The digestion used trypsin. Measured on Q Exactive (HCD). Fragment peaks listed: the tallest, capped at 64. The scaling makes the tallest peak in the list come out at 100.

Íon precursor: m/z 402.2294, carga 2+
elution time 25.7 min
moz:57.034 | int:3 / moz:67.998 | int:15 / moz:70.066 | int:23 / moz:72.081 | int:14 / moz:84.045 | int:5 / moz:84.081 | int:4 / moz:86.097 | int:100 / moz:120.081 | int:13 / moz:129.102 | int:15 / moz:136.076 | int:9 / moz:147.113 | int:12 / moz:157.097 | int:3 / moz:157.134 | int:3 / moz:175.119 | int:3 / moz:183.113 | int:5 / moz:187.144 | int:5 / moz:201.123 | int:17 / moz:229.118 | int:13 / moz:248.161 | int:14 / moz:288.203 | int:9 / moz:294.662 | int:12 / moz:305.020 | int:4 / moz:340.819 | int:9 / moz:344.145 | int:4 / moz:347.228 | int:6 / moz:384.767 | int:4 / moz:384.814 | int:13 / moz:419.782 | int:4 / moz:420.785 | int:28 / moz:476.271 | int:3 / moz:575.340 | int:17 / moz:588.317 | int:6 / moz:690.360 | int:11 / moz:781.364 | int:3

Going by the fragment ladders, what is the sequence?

The precursor is at m/z 402.2294, its charge is 2+, and its neutral mass is 802.444 Da.

The y series is read from the C-terminus and starts from water plus a proton (19.018):
y1 147.113: +128.095 = K
y2 248.161: +101.048 = T
y3 347.228: +99.067 = V
y4 476.271: +129.043 = E
y5 575.340: +99.069 = V
y6 690.360: +115.020 = D
Delta mass, final y ion to intact peptide (MH+): 113.09 = L/I

Matched peptide: LDVEVTK. Calculated mass: 802.444 Da. The ladders do not distinguish L from I.

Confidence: 0.98
Ions assigned: immonium V = 72.081 | immonium E-H2O = 84.045 | immonium K-NH3 = 84.081 | immonium L/I = 86.097 | y1-H2O = 129.102 | y1 = 147.113 | a2 = 201.123 | b2 = 229.118 | y2 = 248.161 | int(DVE) = 344.145 | y3 = 347.228 | y4 = 476.271 | y5 = 575.340 | y6 = 690.360